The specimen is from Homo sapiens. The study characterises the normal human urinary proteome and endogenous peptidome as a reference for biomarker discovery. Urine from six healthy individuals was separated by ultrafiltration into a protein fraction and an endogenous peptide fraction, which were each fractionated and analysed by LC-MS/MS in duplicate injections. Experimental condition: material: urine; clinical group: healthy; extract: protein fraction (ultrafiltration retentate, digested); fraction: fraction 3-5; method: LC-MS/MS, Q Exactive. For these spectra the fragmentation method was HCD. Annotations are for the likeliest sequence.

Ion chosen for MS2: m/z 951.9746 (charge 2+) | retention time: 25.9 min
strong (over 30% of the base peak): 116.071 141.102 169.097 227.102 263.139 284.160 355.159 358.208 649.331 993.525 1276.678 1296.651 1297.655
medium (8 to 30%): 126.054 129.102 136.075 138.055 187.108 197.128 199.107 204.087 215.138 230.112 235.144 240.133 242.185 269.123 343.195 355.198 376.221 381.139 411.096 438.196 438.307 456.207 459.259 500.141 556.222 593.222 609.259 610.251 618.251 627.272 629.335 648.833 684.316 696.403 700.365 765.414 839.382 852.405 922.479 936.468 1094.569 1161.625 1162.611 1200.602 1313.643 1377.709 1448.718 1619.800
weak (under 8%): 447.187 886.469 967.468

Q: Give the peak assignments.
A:
| m/z | ion |
|---|---|
| 116.071 | y(1) |
| 169.097 | y(2)-H2O |
| 187.108 | y(2) |
| 240.133 | APA internal |
| 269.123 | b(3) |
| 284.160 | y(3) |
| 355.159 | PEQ internal |
| 355.198 | y(4) |
| 381.139 | b(4)-NH3 |
| 438.307 | PVLK internal |
| 456.207 | PEQT internal |
| 556.222 | PEEEA internal |
| 609.259 | b(6)-H2O |
| 610.251 | b(6)-NH3 |
| 627.272 | b(6) |
| 839.382 | y(8) |
| 936.468 | b(9) |
| 967.468 | y(9) |
| 1161.625 | b(11) |
| 1162.611 | y(11)-NH3 |
| 1276.678 | y(12) |
| 1377.709 | y(13) |
| 1619.800 | b(15) |

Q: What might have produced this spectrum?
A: GNPEQTPVLKPEEEAPAP
Reliability: firm, 99%

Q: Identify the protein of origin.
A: Vitronectin (VTN, P04004), residues 108 to 125.

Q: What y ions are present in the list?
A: y1, y2, y3, y4, y8, y9, y12 and y13.